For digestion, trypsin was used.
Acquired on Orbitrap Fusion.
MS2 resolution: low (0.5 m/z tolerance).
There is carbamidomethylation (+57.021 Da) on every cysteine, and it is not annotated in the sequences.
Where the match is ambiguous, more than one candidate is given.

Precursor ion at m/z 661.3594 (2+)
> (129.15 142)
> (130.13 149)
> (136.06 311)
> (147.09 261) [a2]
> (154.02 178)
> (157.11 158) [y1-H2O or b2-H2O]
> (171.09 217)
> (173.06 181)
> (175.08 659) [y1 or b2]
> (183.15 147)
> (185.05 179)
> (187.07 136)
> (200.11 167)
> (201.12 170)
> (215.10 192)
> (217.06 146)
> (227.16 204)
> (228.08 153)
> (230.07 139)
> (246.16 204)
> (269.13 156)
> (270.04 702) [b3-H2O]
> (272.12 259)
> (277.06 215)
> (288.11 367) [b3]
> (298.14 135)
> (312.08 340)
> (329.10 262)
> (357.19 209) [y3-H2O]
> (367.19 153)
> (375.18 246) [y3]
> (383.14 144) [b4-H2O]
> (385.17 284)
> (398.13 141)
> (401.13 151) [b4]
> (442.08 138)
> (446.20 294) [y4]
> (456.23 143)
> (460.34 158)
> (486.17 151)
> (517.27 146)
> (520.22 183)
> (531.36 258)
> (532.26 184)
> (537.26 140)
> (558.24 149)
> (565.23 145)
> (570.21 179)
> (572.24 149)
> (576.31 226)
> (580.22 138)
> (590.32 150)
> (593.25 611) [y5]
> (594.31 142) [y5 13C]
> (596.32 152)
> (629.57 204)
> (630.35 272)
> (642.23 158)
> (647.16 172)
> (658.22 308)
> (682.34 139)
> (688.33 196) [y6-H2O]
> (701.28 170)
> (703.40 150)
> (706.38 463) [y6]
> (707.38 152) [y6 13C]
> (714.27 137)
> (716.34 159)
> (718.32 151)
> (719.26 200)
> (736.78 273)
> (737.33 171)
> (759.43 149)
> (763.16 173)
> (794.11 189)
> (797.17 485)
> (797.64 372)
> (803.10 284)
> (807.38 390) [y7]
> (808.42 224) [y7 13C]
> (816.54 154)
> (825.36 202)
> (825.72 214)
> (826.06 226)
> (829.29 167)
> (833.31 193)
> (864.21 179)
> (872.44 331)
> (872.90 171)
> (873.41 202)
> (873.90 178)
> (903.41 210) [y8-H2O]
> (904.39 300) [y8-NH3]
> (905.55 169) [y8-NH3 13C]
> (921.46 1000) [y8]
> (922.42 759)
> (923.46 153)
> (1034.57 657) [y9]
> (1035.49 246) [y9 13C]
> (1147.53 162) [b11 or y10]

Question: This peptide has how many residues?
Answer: 12 residues.

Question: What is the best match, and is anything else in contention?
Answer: SSLINTLFAAER (firm, 99%)

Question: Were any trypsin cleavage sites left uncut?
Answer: None present.

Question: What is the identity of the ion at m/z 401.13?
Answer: The ion observed at m/z 401.13 is b4. It represents the first 4 residues (SSLI), charge 1+.

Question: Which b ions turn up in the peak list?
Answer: b3 and b4.